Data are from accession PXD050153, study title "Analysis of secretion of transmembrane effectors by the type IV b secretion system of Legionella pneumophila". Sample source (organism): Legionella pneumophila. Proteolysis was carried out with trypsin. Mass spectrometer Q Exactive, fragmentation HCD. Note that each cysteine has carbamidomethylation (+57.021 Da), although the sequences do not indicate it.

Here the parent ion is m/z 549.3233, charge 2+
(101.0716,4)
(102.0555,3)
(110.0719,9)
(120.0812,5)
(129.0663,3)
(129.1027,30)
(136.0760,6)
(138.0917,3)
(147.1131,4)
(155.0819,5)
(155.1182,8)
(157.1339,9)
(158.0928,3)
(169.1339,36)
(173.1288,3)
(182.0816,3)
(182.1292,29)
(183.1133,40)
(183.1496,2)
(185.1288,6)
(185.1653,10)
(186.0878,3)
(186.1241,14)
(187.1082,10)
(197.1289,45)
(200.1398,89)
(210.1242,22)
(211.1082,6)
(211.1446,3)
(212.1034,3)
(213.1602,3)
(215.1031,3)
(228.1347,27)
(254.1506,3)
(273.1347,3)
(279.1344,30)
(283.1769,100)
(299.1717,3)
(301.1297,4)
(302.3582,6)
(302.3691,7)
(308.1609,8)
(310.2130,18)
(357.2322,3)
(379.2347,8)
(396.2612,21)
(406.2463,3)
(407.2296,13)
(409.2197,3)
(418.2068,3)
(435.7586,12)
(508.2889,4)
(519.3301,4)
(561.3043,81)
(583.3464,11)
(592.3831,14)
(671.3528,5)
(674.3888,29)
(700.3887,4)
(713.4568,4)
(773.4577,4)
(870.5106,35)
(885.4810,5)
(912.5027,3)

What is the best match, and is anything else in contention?
QVPVLPGKPY
Confidence in the match: 99%

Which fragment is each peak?
101.07 [a1] | 136.08 [imm(Y)] | 155.08 [internal-PG] | 169.13 [internal-VP-CO] | 182.08 [y1] | 183.15 [internal-LP-CO] | 185.17 [internal-VL-CO] | 186.12 [internal-GK] | 197.13 [internal-VP] | 200.14 [a2] | 210.12 [b2-H2O] | 211.11 [b2-NH3] | 211.14 [internal-LP] | 213.16 [internal-VL] | 228.13 [b2] | 279.13 [y2] | 283.18 [internal-PGK] | 308.16 [b3-NH3] | 310.21 [internal-PVL] | 396.26 [internal-LPGK] | 406.25 [b4-H2O] | 407.23 [y3] | 435.76 [y8++] | 519.33 [b5-H2O] | 561.30 [y5] | 592.38 [internal-PVLPGK] | 674.39 [y6] | 773.46 [y7] | 870.51 [y8]

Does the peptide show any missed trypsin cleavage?
It has none.

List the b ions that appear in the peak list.
b2.